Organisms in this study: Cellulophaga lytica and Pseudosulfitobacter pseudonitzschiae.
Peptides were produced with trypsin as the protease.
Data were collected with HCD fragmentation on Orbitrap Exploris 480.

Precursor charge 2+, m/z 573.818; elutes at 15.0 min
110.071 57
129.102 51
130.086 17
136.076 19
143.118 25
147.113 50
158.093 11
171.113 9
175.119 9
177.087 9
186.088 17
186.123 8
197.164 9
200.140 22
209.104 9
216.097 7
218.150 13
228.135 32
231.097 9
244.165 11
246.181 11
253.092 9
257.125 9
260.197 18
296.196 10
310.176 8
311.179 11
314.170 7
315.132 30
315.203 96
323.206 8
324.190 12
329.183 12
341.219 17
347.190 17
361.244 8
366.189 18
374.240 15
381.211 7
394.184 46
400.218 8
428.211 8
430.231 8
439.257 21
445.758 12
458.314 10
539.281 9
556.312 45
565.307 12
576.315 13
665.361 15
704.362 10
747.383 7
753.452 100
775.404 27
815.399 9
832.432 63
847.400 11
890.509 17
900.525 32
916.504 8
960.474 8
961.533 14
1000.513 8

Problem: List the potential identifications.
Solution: NAAHPLLDPAK (confidence 99%)

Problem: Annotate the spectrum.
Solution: 147.113 y1 | 218.150 y2 | 315.203 y3 | 430.231 y4 | 753.452 y7 | 890.509 y8 | 445.758 y8++ | 186.088 b2 | 257.125 b3 | 394.184 b4 | 832.432 b8 | 1000.513 b10 | 129.102 y1-H2O | 130.086 y1-NH3 | 200.140 y2-H2O | 815.399 b8-NH3 | 158.093 a2 | 366.189 a4 | 565.307 precursor-NH3++ | 209.104 internal AH | 439.257 internal PLLD | 110.071 immonium H